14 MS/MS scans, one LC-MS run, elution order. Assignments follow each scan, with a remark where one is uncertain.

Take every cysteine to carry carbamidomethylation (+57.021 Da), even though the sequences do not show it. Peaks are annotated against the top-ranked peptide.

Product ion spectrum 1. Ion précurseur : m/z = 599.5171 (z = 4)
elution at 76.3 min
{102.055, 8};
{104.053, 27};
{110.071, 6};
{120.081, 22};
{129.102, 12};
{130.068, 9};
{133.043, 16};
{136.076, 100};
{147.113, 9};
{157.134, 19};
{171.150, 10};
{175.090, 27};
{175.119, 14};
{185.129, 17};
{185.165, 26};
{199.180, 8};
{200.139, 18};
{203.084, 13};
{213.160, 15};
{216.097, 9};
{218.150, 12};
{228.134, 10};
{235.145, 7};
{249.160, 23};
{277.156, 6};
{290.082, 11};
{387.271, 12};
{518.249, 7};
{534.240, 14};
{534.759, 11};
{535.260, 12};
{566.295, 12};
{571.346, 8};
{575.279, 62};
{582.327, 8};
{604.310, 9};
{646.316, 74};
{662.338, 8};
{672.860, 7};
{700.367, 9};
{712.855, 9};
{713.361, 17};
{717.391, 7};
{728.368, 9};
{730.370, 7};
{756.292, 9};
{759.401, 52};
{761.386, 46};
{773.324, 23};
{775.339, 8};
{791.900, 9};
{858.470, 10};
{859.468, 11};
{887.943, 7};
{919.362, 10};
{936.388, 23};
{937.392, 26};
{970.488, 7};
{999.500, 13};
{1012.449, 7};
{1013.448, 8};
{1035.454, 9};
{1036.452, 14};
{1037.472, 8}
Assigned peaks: y1 +R = 175.12 | y11++ = 672.86 | y12++ +D = 730.37 | b2 +MA = 203.08 | a2 = 175.09 | imm E = 102.06 | imm M = 104.05 | imm H = 110.07 | imm F = 120.08 | imm C(cam) = 133.04
Proposed sequence: MACEEGQEDHLTDLATRFDR via the M+1 peak [tentative, 60%] / another sequence or form [tentative, 40%]

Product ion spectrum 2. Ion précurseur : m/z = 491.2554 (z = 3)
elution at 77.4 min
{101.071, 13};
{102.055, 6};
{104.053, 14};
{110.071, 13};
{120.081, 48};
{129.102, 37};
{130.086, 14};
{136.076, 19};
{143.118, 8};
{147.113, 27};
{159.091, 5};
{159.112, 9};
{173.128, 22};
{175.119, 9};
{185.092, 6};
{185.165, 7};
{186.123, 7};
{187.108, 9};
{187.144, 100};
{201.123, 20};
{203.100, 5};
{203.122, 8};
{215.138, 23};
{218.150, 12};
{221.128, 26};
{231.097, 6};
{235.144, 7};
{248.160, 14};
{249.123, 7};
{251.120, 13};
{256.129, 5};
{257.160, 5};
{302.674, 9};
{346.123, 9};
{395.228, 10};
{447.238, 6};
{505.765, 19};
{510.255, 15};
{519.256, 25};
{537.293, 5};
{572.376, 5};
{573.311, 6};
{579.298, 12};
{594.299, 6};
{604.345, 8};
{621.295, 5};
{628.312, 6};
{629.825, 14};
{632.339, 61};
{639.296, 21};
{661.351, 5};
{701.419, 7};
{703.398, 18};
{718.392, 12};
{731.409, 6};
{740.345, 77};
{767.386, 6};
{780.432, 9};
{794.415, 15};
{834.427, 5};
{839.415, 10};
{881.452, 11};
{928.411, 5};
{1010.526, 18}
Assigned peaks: y1 +K = 147.11 | y2 +T = 248.16 | y3 +F = 395.23 | y4 +D = 510.26 | y5 +E = 639.30 | y6 +T = 740.35 | y7 +V = 839.42 | b3 +AGK = 257.16 | b5 +FD = 519.26 | b6 +I = 632.34 | b7 +V = 731.41 | y1-H2O = 129.10 | y1-NH3 = 130.09 | b3-H2O++ = 120.08 | a2 = 101.07 | a6 = 604.35 | internal TED = 346.12 | imm E = 102.06
Proposed sequence: AGKFDIVTEDFTK via the M+1 peak [firm, 99%]
Formula: C67H103N15O22
Share of listed intensity explained: 42%
Residues whose order the peaks leave open: A1-K3, F4-D5

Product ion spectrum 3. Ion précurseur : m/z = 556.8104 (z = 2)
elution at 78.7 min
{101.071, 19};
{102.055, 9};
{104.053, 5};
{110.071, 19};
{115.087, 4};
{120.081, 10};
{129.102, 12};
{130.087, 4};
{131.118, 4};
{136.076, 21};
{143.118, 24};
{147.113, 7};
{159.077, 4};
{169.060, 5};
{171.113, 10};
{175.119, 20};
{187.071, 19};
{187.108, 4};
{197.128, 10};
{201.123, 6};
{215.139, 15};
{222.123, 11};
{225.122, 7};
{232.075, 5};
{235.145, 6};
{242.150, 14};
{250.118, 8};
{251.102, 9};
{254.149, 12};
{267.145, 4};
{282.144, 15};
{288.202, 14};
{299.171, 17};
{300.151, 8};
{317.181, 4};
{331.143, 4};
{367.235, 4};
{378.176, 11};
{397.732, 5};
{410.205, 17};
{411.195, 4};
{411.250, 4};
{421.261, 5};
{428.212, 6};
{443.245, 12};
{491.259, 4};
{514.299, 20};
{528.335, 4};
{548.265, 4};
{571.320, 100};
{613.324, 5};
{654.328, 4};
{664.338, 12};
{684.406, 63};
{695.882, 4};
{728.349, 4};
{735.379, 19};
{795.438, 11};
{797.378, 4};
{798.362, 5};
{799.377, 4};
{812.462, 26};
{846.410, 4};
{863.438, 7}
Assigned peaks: y1 +R = 175.12 | y2 +I = 288.20 | y4 +PE = 514.30 | y5 +G = 571.32 | y6 +L = 684.41 | y7 +Q = 812.46 | b2 +EG = 187.07 | b4 +LQ = 428.21 | y7-NH3 = 795.44 | y7-H2O++ = 397.73 | b2-H2O = 169.06 | b3-H2O = 282.14 | b4-H2O = 410.21 | a1 = 102.06 | a2 = 159.08 | internal GL-CO = 143.12 | internal GL = 171.11 | internal LQ = 242.15 | internal GLQ = 299.17 | imm Q = 101.07
Proposed sequence: EGLQLGPEIR via the M+1 peak [firm, 99%]
Formula: C48H82N14O16
Share of listed intensity explained: 56%
Residues whose order the peaks leave open: E1-G2, P7-E8

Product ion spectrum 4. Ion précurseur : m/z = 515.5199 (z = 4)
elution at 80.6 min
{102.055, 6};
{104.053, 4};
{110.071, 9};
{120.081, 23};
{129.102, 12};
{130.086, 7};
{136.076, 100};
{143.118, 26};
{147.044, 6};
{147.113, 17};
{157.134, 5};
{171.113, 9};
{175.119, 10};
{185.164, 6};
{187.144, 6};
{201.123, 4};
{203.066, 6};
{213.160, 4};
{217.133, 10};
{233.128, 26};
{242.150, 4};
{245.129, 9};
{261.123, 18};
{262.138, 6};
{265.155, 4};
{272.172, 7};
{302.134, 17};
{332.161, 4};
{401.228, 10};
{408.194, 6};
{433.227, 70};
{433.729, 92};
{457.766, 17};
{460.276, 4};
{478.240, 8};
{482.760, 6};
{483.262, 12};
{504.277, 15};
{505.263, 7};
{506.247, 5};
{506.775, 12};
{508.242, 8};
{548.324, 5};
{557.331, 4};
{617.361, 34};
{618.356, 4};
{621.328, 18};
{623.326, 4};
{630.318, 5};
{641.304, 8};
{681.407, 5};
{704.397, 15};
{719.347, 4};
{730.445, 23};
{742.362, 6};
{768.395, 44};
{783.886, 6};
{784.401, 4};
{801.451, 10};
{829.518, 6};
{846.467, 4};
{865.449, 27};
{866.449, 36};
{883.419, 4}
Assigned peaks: y1 +R = 175.12 | y7++ = 457.77 | y13++ = 783.89 | b2 +AV = 171.11 | b3 +A = 242.15 | b14++ = 742.36 | y4-H2O = 557.33 | a2 = 143.12 | imm E = 102.06 | imm M = 104.05 | imm H = 110.07
Proposed sequence: AVALHGDHLDDPLEIMRR via the M+1 peak [fair, 80%] / another sequence or form [speculative, 20%]

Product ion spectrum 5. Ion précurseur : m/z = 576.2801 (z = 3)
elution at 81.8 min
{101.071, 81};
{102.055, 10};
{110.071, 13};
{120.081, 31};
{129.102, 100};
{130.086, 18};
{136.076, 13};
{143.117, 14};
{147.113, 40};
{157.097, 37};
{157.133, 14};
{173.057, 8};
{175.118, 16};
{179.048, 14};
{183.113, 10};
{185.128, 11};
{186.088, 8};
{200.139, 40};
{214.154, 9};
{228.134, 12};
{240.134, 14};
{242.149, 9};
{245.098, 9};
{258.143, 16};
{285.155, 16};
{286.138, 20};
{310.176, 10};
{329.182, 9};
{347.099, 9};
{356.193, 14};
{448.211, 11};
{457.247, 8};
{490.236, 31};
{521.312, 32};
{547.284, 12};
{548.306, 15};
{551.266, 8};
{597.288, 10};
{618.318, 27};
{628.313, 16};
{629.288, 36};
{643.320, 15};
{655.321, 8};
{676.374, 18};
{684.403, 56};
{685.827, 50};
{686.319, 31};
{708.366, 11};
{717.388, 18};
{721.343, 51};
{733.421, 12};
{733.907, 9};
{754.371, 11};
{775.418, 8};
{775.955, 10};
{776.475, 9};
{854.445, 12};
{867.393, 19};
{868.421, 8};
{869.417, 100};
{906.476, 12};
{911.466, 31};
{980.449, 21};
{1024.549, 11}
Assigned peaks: y1 +R = 175.12 | y4 +EGS = 448.21 | y5 +V = 547.28 | y6 +A = 618.32 | y7 +V = 717.39 | y8 +H = 854.45 | y9 +G = 911.47 | y10 +L = 1024.55 | y12++ +CA = 628.31 | y13++ +D = 685.83 | y14++ +A = 721.34 | b2 +N[+0.9840]G = 173.06 | b3 +L = 286.14 | a3 = 258.14 | internal GLA = 242.15 | internal ADC = 347.10 | imm E = 102.06 | imm H = 110.07
Proposed sequence: N[+0.9840]GLADCALGHVAVEGSR [good, 85%] / NGLADCALGHVAVEGSR via the M+1 peak [speculative, 10%]
A deamidated peptide is hard to tell from a heavier isotope of the unmodified one.
Formula: C70H115N23O26S
Precursor mass error: +4.6 ppm
Share of listed intensity explained: 25%
Residues whose order the peaks leave open: N1-G2, C6-A7, E14-S16

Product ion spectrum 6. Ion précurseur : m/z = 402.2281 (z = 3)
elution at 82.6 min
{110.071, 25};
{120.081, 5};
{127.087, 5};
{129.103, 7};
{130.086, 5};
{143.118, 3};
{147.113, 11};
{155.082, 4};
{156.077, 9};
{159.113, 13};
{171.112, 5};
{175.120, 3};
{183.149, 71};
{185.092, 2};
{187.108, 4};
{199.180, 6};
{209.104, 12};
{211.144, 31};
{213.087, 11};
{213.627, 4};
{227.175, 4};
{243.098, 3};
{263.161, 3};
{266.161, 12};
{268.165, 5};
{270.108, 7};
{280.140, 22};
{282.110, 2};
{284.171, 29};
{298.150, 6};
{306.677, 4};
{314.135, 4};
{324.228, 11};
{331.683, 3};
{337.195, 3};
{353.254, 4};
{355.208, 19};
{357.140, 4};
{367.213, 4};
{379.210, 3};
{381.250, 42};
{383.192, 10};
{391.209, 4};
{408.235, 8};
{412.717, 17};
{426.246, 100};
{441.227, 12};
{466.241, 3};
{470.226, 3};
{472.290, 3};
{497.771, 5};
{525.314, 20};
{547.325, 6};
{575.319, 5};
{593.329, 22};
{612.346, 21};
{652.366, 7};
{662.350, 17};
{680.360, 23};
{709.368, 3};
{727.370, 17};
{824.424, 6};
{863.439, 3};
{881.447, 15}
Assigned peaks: y1 +K = 147.11 | y2 +H = 284.17 | y3 +A = 355.21 | y4 +A = 426.25 | y4++ = 213.63 | y5 +V = 525.31 | y5++ = 263.16 | y6 +S = 612.35 | y6++ = 306.68 | y7 +D = 727.37 | y8 +P = 824.42 | y8++ = 412.72 | y9 +G = 881.45 | y9++ = 441.23 | y10++ +L = 497.77 | b2 +PI = 211.14 | b3 +L = 324.23 | b4 +G = 381.25 | b6 +PD = 593.33 | b7 +S = 680.36 | y1-H2O = 129.10 | y1-NH3 = 130.09 | y2-H2O = 266.16 | y3-H2O = 337.20 | y4-H2O = 408.24 | y7-H2O = 709.37 | y9-H2O = 863.44 | b6-H2O = 575.32 | b7-H2O = 662.35 | a2 = 183.15 | a4 = 353.25 | a7 = 652.37 | internal GP-CO = 127.09 | internal LG-CO = 143.12 | internal GP = 155.08 | internal SV-CO = 159.11 | internal LG = 171.11 | internal PD-CO = 185.09 | internal SV = 187.11 | internal IL-CO = 199.18 | internal AH = 209.10 | internal PD = 213.09 | internal IL = 227.18 | internal LGP = 268.17 | internal GPD = 270.11 | internal AAH = 280.14 | internal GPDS = 357.14 | internal VAAH = 379.21 | internal LGPD = 383.19 | internal PDSVA = 470.23 | imm H = 110.07
Proposed sequence: PILGPDSVAAHK [firm, 99%]
Formula: C54H89N15O16
Precursor mass error: +1.1 ppm
Share of listed intensity explained: 93%
Residues whose order the peaks leave open: P1-I2

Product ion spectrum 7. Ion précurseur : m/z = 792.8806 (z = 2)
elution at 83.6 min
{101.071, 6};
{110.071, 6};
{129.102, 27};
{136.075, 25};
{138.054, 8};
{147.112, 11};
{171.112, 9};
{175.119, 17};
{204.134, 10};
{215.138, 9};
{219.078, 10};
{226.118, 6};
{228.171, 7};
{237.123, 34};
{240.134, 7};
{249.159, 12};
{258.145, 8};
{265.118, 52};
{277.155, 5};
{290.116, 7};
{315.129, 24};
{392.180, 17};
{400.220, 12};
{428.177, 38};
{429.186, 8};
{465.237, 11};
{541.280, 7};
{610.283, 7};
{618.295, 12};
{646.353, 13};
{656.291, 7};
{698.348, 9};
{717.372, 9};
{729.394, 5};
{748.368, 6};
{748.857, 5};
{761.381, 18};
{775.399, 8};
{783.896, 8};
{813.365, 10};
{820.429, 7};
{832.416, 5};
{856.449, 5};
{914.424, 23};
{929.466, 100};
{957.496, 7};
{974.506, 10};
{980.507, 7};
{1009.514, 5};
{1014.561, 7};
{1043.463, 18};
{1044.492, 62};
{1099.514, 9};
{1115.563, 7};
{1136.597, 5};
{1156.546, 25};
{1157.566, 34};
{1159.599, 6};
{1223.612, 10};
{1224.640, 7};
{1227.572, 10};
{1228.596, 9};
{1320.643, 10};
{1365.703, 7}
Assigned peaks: y1 +R = 175.12 | y6 = 646.35 | y7 +N[+0.9840] = 761.38 | y8 +A = 832.42 | y9 +P = 929.47 | y9++ = 465.24 | y10 +D = 1044.49 | y11 +I = 1157.57 | y12 +Y = 1320.64 | b2 +TY = 265.12 | b3 +Y = 428.18 | b5 +ID = 656.29 | a2 = 237.12 | internal YI-CO = 249.16 | internal YI = 277.16 | internal YID = 392.18 | imm Y = 136.08
Proposed sequence: TYYIDPAN[+0.9840]GTEAIR [tentative, 50%] / TYYLDPAN[+0.9840]GTEAIR [tentative, 50%]
Leucine and isoleucine cannot be told apart here.

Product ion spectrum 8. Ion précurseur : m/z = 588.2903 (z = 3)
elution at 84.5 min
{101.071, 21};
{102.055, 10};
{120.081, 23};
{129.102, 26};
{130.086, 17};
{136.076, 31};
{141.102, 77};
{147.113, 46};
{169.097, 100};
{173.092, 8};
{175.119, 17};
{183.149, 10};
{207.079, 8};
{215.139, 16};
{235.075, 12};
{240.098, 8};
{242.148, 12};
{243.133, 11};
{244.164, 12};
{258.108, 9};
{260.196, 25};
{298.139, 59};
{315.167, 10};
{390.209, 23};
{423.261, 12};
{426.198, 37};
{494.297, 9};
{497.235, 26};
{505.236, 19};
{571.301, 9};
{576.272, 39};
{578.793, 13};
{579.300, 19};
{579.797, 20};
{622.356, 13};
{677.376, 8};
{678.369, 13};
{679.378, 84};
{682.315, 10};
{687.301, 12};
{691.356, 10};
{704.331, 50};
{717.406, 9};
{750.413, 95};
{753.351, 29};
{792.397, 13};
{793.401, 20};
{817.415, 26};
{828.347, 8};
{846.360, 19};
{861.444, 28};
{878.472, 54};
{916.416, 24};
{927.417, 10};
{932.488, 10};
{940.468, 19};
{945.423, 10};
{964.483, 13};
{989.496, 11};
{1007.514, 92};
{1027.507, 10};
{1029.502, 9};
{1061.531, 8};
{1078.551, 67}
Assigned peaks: y1 +R = 175.12 | y4 +GGT = 390.21 | y5 +D = 505.24 | y6 +A = 576.27 | y7 +Q = 704.33 | y8 +I = 817.42 | b2 +QI = 242.15 | b5 +TLD = 571.30 | b7 +CD = 846.36 | b8 +V = 945.42 | y7-NH3 = 687.30 | b7-H2O = 828.35 | b8-H2O = 927.42 | a1 = 101.07
Proposed sequence: QITLDCDVIQADGGTR via the M+1 peak [firm, 99%]
Formula: C71H120N22O28S
Share of listed intensity explained: 17%
Residues whose order the peaks leave open: Q1-I2, T3-D5, C6-D7, G13-T15

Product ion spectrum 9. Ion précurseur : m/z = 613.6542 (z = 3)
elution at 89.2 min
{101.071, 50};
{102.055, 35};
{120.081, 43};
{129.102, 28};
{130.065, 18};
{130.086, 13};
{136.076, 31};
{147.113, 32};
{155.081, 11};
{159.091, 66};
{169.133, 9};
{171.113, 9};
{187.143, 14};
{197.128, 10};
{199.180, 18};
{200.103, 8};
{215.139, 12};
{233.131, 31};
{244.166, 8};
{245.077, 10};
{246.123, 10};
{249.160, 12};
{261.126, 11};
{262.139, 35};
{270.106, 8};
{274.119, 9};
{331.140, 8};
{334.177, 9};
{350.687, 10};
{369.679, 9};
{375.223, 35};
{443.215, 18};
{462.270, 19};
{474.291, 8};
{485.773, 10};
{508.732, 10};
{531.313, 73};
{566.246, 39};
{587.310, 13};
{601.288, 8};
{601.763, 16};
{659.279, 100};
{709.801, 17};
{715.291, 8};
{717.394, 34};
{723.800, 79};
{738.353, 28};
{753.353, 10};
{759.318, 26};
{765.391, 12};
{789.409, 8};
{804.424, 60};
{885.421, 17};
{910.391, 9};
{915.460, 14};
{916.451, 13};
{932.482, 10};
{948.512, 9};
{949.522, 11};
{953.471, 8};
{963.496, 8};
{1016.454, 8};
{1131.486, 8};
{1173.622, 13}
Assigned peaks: y1 +K = 147.11 | y4 +PFA = 462.27 | y10 = 1173.62 | y10++ = 587.31 | y14++ = 789.41 | b2 +M[+15.9949]L = 261.13 | y1-H2O = 129.10 | y1-NH3 = 130.09 | b2-CH4SO = 197.13 | a2 = 233.13 | imm E = 102.06 | imm F = 120.08 | imm Y = 136.08
Proposed sequence: M[+15.9949]LYAVAPIEKEDPFAK via the M+1 peak [tentative, 55%] / another sequence or form [tentative, 45%]

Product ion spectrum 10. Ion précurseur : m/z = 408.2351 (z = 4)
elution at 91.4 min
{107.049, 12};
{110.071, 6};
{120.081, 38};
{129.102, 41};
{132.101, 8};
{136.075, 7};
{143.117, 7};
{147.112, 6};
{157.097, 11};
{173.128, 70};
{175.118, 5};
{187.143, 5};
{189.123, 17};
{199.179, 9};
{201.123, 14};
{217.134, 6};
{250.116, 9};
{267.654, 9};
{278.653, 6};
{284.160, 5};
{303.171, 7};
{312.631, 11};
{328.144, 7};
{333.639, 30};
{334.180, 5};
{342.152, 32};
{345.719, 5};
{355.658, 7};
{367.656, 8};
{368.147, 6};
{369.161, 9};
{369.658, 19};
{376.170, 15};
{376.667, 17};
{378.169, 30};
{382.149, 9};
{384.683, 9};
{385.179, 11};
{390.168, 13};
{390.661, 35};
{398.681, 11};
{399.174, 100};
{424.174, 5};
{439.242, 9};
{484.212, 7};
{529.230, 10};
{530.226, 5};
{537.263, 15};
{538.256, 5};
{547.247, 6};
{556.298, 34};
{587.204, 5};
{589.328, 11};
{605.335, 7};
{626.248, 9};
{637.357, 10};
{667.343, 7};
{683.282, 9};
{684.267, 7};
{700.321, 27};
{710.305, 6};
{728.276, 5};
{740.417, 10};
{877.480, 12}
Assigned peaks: y1 +R = 175.12 | y4 +PHF = 556.30 | y4++ = 278.65 | y6 +AI = 740.42 | y7 +H = 877.48 | y7++ = 439.24 | y11++ = 637.36 | b2 +SL = 201.12 | a2 = 173.13 | internal VPS = 284.16 | internal PSVIHA = 605.34 | imm H = 110.07 | imm F = 120.08
Proposed sequence: SLGVPSVIHAIPHFR [fair, 80%] / another sequence or form [speculative, 20%]

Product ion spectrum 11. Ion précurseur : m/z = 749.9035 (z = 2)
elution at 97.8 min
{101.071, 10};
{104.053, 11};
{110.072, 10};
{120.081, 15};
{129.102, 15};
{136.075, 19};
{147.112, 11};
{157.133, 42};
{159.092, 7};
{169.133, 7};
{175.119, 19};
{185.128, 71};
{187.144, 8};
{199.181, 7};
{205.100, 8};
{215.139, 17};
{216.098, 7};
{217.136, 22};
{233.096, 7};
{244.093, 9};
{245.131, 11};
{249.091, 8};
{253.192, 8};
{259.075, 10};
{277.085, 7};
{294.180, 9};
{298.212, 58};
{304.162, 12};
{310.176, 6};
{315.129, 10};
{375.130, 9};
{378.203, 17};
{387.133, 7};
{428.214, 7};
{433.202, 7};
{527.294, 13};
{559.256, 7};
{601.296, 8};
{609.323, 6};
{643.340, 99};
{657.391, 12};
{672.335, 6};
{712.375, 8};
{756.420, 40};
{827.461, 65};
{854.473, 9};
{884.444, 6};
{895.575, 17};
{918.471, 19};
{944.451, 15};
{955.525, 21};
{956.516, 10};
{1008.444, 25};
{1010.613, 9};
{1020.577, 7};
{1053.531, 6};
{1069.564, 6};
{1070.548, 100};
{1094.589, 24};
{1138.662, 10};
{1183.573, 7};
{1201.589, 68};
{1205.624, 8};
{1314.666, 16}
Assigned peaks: y1 +R = 175.12 | y2 +E = 304.16 | y3 +E = 433.20 | y5 +PI = 643.34 | y6 +L = 756.42 | y7 +A = 827.46 | y8 +Q = 955.53 | y9 +N[+0.9840] = 1070.55 | y10 +M = 1201.59 | y10++ = 601.30 | y11 +I = 1314.67 | b2 +AI = 185.13 | b3 +I = 298.21 | b6 +MN[+0.9840]Q = 672.34 | y10-H2O = 1183.57 | a2 = 157.13 | internal N[+0.9840]Q-CO = 216.10 | internal IM-CO = 217.14 | internal N[+0.9840]Q = 244.09 | internal IM = 245.13 | internal N[+0.9840]QA = 315.13 | internal MN[+0.9840]Q = 375.13 | internal N[+0.9840]QAL = 428.21 | imm Q = 101.07 | imm M = 104.05
Proposed sequence: AIIMN[+0.9840]QALPIEER [firm, 98%]
Formula: C65H111N17O21S
Precursor mass error: +4.2 ppm
Share of listed intensity explained: 64%
Residues whose order the peaks leave open: A1-I2, P9-I10

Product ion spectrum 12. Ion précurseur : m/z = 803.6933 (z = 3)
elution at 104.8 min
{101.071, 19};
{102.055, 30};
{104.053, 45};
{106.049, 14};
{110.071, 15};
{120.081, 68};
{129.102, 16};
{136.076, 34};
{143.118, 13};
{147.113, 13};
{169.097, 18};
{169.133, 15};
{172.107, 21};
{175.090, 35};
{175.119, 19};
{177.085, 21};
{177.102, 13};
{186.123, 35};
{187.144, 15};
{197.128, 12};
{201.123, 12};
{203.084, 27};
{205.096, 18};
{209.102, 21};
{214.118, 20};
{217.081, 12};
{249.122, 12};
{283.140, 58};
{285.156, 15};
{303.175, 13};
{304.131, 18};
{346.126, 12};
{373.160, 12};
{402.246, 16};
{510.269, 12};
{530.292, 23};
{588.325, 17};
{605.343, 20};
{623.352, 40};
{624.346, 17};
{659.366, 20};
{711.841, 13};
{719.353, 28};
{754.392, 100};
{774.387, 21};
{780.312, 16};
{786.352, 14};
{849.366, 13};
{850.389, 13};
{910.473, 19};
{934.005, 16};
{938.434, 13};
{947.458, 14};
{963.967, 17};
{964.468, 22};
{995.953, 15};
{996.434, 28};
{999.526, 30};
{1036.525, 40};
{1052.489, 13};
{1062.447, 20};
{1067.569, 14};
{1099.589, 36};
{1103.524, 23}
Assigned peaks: y1 +S = 106.05 | y2 +A = 177.09 | b2 +HA = 209.10 | b5 +IST = 510.27 | b6 +I = 623.35 | b7 +M = 754.39 | b10 +PGQ = 1036.53 | b6-H2O = 605.34 | b6-H2O++ = 303.18 | internal PGQ = 283.14 | internal ESE = 346.13 | imm Q = 101.07 | imm E = 102.06 | imm M = 104.05 | imm H = 110.07 | imm F = 120.08
Proposed sequence: HAISTIMPGQPM[+15.9949]QMFESEEAAS via the M+1 peak [tentative, 45%] / HAISTIMPGQPMQM[+15.9949]FESEEAAS via the M+1 peak [tentative, 40%]
These differ only in where the modification sits.

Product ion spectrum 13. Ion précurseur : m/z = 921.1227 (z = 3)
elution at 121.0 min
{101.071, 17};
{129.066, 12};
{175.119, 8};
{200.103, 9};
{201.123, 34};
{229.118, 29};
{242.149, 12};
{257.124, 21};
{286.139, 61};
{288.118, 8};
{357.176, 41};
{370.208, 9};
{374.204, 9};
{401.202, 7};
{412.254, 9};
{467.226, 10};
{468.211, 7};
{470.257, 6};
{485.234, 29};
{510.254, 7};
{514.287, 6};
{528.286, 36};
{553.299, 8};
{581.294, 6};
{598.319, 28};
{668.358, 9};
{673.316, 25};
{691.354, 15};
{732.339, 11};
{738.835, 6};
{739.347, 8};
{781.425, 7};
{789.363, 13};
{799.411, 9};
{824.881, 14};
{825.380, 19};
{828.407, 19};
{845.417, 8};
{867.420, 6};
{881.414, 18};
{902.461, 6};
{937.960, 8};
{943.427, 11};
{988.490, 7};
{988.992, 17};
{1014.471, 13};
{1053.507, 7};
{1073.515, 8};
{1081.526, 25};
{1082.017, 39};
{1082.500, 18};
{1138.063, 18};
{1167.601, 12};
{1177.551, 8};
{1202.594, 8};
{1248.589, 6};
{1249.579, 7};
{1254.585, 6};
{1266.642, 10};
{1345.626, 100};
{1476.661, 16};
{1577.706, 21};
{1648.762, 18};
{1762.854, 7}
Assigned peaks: y1 +R = 175.12 | y5 = 528.29 | y6 +Y = 691.35 | y7 +H = 828.41 | y8 +D = 943.43 | y9 +A = 1014.47 | y10 +Y = 1177.55 | y11 +A = 1248.59 | y12 +P = 1345.63 | y12++ = 673.32 | y13 +M = 1476.66 | y13++ = 738.84 | y14 +T = 1577.71 | y14++ = 789.36 | y15 +A = 1648.76 | y15++ = 824.88 | y16++ +L = 881.41 | y17++ +L = 937.96 | y18++ +T = 988.49 | y20++ +GE = 1081.53 | y21++ +L = 1138.06 | b2 +DL = 229.12 | b3 +G = 286.14 | b4 +A = 357.18 | b5 +Q = 485.23 | b6 +L = 598.32 | b5-H2O = 467.23 | b5-NH3 = 468.21 | b6-NH3 = 581.29 | b9-H2O = 867.42 | b13-NH3 = 1266.64 | a2 = 201.12 | internal GA = 129.07 | internal AQ = 200.10 | internal QL = 242.15 | internal GAQ = 257.12 | internal GET = 288.12 | internal LGAQ = 370.21 | internal LGET = 401.20 | imm Q = 101.07 | y15++ iso1 = 825.38 | y18++ iso1 = 988.99
Proposed sequence: DLGAQLGETLLATMPAYADHYPQGAR via the M+2 peak [firm, 99%]
Formula: C121H187N33O39S
Share of listed intensity explained: 79%
Residues whose order the peaks leave open: D1-L2, G7-E8, P22-A25

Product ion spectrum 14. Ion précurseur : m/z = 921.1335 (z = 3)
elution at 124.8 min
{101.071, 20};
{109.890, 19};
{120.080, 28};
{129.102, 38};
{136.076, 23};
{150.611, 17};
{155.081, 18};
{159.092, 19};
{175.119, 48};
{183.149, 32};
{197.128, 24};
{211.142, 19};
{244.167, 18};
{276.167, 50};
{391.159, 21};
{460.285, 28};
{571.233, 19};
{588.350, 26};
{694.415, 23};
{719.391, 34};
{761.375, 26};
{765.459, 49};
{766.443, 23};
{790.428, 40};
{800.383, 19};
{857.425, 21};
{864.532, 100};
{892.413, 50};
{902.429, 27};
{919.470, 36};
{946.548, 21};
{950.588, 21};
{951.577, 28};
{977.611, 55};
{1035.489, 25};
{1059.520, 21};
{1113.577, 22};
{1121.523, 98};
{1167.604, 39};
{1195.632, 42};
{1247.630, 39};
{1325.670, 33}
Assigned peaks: y1 +R = 175.12 | y2 +T = 276.17 | y4 +AI = 460.29 | y5 +Q = 588.35 | y6 +M = 719.39 | y7 +A = 790.43 | y8 +E = 919.47 | y10 +SD = 1121.52 | b7 = 694.42 | b8 +A = 765.46 | b9 +V = 864.53 | b10 +I = 977.61 | y8-NH3 = 902.43 | internal PL-CO = 183.15 | internal PL = 211.14 | imm Q = 101.07 | imm F = 120.08
Proposed sequence: KLAGNPLAVIFDGDDLSDEAMQAITR via the M+1 peak [good, 90%]
Formula: C119H194N32O41S
Share of listed intensity explained: 52%
Residues whose order the peaks leave open: K1-L7, F11-L16, S17-D18, A23-I24

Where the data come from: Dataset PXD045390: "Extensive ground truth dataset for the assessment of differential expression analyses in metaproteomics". Peptides were generated by digestion with trypsin. Mass spectrometer Orbitrap Exploris 480, fragmentation HCD.